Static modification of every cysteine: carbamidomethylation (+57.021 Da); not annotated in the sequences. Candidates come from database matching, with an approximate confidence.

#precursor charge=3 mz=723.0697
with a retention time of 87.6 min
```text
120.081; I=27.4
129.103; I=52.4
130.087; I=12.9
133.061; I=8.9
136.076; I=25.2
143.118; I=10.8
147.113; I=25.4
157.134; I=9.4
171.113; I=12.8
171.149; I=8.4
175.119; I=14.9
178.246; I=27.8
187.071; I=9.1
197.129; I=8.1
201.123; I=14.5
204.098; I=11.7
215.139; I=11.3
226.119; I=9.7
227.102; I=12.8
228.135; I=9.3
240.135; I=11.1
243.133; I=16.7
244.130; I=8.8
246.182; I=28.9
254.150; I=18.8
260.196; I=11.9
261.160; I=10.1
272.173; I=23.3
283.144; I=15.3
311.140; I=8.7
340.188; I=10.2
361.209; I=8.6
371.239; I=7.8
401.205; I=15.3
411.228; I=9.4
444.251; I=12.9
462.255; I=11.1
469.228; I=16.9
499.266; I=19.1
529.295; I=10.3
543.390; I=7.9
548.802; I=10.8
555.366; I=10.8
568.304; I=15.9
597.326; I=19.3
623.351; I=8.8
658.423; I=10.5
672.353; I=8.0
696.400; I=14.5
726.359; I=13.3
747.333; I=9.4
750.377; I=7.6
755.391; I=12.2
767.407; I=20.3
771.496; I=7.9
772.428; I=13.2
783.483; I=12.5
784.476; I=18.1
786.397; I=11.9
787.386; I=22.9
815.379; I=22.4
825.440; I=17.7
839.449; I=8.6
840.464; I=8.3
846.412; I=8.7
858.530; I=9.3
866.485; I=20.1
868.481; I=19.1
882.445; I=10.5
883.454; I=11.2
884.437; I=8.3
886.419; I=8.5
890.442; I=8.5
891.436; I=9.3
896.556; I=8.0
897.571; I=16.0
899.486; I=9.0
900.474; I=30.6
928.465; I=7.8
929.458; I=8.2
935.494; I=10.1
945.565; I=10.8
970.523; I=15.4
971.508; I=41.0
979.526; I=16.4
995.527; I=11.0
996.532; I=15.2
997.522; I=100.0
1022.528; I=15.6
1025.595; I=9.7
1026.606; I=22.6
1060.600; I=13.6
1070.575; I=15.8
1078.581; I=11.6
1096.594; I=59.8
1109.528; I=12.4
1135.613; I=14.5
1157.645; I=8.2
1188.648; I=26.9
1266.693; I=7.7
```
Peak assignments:
| m/z | ion |
|---|---|
| 129.103 | y1-H2O+ |
| 1188.648 | y12+ |
| 147.113 | y1+ |
| 1026.606 | y20++ |
| 767.407 | b7+ |
| 866.485 | b8+ |
| 568.304 | b5+ |
| 1060.600 | y10+ |
| 130.087 | y1-NH3+ |
| 227.102 | b2-NH3+ |
| 755.391 | b15++ |
| 260.196 | y2+ |
| 945.565 | y9+ |
| 658.423 | y6+ |
| 226.119 | b2-H2O+ |
| 858.530 | y8+ |
| 244.130 | b2+ |
| 771.496 | y7+ |
| 543.390 | y5+ |
| 750.377 | b7-NH3+ |
Putative peptide: DKPLNAQVIGADSSLDLAVLK, 99%
Mods: none
Molecular formula: C95H163N25O32
Calculated monoisotopic mass: 2166.1896 Da
Error: -1.1 ppm
Backbone bonds with an ion: 14 of 20
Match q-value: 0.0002
Peptide ends: one end was not made by the enzyme

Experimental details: The analysed material came from Moorella thermoacetica ATCC 39073. The sample was digested using trypsin. For these measurements the instrument was Orbitrap Fusion Lumos and fragmentation was done by HCD.